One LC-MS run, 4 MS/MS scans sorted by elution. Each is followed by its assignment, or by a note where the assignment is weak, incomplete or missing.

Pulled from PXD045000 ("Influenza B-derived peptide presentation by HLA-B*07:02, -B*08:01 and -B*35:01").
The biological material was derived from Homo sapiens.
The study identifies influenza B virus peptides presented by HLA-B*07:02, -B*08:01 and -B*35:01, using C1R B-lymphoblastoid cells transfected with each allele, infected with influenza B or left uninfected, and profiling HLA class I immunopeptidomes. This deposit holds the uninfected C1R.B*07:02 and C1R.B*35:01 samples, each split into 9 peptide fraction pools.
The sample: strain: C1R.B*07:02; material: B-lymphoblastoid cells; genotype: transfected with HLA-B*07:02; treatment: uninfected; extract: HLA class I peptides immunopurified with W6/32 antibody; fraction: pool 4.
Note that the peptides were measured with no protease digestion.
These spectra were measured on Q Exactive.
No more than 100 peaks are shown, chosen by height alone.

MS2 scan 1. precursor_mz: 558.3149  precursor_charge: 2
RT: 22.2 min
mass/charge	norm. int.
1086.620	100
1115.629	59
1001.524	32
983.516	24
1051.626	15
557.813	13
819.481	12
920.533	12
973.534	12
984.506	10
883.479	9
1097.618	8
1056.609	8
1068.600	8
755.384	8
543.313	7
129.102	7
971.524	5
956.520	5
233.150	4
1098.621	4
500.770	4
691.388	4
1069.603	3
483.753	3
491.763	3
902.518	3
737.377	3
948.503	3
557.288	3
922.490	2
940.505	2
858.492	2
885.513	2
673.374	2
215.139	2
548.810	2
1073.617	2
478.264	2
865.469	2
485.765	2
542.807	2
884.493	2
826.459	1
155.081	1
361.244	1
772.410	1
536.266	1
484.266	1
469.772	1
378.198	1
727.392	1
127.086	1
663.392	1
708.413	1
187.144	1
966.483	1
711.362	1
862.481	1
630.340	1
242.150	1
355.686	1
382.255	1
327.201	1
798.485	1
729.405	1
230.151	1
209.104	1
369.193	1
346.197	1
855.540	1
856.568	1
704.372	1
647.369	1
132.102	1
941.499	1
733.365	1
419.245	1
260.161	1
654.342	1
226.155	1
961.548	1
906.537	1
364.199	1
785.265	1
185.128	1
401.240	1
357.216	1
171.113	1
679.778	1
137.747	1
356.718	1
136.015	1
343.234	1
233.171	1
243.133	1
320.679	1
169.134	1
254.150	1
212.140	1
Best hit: GPVRM(+15.99)PTKTL 75%
Assignments:
- 127.086: a2
- 132.102: y1
- 155.081: b2
- 215.139: y2-H2O
- 226.155: a3
- 233.150: y2
- 254.150: b3
- 343.234: y3-H2O
- 361.244: y3
- 369.193: b7-H2O 2+
- 378.198: b7 2+
- 654.342: b6
- 691.388: b7-CH4SO
- 727.392: a7
- 737.377: b7-H2O
- 755.384: b7
- 798.485: y7-CH4SO
- 819.481: b8-CH4SO
- 862.481: y7
- 865.469: b8-H2O
- 883.479: b8
- 920.533: b9-CH4SO
- 961.548: y8
- 1115.629: parent

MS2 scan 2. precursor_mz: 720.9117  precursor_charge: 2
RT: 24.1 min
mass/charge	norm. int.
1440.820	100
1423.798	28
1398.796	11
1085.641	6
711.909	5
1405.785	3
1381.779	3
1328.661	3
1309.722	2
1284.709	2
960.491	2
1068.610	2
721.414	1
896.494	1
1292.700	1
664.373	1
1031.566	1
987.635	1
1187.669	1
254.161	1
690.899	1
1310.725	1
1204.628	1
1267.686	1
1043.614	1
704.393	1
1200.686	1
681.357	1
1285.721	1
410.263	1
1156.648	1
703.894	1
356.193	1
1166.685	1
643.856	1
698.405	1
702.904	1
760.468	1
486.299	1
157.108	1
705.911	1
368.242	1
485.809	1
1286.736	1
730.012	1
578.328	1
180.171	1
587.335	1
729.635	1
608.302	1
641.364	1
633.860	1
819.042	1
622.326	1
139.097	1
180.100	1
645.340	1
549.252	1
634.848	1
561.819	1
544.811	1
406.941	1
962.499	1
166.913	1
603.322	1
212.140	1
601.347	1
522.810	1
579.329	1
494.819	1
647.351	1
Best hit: RPRPPRPLDSHL 90%
PTMs: none
Share of listed intensity explained: 67%
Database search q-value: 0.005
Assignments:
- 254.161: b2
- 356.193: y3
- 410.263: b3
- 485.809: b8 2+
- 578.328: b10-NH3 2+
- 587.335: b5-NH3
- 633.860: y11-H2O 2+
- 681.357: y6
- 711.909: parent-H2O 2+
- 760.468: b6
- 1031.566: y9
- 1068.610: b9-NH3
- 1085.641: b9
- 1187.669: y10
- 1267.686: y11-NH3
- 1284.709: y11
- 1285.721: y11 isotope
- 1292.700: b11-NH3
- 1309.722: b11
- 1310.725: b11 isotope
- 1440.820: parent

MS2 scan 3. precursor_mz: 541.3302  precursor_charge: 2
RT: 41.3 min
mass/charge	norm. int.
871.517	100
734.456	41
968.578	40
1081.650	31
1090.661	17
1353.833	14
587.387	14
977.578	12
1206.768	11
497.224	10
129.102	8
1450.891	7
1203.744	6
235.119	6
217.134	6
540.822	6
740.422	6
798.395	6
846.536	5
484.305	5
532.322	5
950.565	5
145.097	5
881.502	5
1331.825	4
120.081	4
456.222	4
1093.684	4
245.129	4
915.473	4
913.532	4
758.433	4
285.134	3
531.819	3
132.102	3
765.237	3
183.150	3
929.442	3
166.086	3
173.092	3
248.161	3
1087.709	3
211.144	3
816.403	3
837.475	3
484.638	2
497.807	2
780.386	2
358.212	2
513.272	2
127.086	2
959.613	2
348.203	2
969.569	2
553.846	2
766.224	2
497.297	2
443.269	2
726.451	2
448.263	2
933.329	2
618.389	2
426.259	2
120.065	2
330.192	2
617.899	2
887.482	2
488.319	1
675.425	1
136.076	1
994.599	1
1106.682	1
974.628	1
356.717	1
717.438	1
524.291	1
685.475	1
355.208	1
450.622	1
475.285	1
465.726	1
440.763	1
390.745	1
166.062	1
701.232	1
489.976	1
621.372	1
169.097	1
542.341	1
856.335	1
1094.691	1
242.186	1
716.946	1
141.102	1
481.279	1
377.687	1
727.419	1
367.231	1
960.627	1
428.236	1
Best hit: LPHFVRTVL 95%
PTMs: none
Share of listed intensity explained: 43%
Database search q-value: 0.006
Assignments:
- 120.081: imm(F)
- 132.102: y1
- 183.150: a2
- 211.144: b2
- 235.119: int PH
- 285.134: int HF
- 330.192: b3-H2O
- 348.203: b3
- 488.319: y4
- 532.322: parent-H2O 2+
- 587.387: y5
- 734.456: y6
- 871.517: y7
- 950.565: b8
- 1081.650: parent

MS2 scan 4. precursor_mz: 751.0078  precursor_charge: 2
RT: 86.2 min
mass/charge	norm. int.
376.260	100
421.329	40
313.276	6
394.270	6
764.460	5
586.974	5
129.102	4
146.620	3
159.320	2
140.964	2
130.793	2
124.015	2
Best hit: unknown